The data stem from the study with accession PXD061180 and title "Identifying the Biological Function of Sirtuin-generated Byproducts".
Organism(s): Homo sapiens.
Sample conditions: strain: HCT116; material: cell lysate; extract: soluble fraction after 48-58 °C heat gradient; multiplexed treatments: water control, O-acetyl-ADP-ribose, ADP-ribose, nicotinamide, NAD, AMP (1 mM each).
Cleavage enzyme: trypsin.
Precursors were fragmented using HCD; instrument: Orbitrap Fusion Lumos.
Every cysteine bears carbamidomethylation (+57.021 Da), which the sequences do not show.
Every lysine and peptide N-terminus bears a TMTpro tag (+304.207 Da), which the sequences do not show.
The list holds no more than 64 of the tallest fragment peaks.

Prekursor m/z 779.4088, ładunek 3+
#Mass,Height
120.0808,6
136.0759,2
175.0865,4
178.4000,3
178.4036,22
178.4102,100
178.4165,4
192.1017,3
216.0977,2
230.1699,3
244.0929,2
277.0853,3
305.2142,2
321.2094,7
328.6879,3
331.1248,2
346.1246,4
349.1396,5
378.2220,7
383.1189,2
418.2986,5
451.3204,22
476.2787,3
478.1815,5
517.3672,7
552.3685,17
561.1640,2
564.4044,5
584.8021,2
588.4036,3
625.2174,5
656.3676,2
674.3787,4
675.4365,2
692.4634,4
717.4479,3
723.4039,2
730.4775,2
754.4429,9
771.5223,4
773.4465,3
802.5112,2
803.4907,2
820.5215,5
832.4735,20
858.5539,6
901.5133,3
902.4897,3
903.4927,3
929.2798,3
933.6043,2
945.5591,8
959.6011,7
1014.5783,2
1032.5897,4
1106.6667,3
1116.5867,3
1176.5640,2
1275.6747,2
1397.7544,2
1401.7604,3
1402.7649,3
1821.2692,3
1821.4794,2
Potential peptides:
  LVAEDLSQDCFW(ox)TK - 0.90
Modified residues: oxidation on W12
Elemental formula: C92[13C]14H164N20[15N]4O32S
Monoisotopic mass: 2335.2015 Da
Matched intensity: 30%
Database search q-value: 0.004
Protein match: Protein diaphanous homolog 1 (DIAPH1, O60610)
Organism: Homo sapiens
Peak annotations:
y1+	451.3204
b5+	832.4735
y2+	552.3685
y3+	754.4429
b6+	945.5591
b2+	517.3672
imm(F)	120.0808
b1+	418.2986
b7+	1032.5897
y4+	901.5133
b4+	717.4479
b3+	588.4036
b9+	1275.6747
y6+	1176.5640
internal SQD	331.1248
b7-H2O+	1014.5783
whole tag	305.2142